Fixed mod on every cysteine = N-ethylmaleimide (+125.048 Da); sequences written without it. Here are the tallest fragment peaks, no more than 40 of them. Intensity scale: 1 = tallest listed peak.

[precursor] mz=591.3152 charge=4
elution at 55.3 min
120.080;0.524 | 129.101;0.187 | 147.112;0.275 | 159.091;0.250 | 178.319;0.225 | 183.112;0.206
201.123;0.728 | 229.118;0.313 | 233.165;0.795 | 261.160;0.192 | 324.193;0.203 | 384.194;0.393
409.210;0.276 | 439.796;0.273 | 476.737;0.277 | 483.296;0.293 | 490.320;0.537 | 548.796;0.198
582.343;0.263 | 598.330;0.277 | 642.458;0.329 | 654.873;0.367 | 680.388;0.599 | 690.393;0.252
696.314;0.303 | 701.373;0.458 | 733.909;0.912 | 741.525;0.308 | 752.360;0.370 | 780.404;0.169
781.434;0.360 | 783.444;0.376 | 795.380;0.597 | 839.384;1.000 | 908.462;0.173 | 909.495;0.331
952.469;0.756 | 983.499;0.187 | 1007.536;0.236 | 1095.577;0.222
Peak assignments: y_6 = 680.388; y_7 = 781.434; y_8 = 909.495; y_9 = 1095.577; y_19(3+) = 701.373; b_2 = 261.160; a_2 = 233.165; immonium F = 120.080; immonium W = 159.091
Peptide call: FIAVTHGSQVQVWQTPSHLAR (confidence 90%)
Modified residues: none
Elemental formula: C107H164N32O29
Theoretical neutral mass: 2361.2342 Da
Precursor error: -1.1 ppm
Bond coverage: 5 of 20
Probable co-eluting peptide: GATGHSQGVVSALVIAHEYPPAAK [z=4] - y_1 = 147.112; y_5 = 483.296; b_8 = 696.314; b_9 = 795.380; y_9 = 983.499

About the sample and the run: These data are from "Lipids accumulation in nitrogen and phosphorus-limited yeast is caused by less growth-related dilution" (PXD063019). The study covers Yarrowia lipolytica and Rhodotorula toruloides. Sample details: strain: IFO0880; material: cells; method: label-free data-dependent acquisition, Orbitrap Fusion Lumos. Peptides were generated by digestion with trypsin. The fragmentation method was HCD.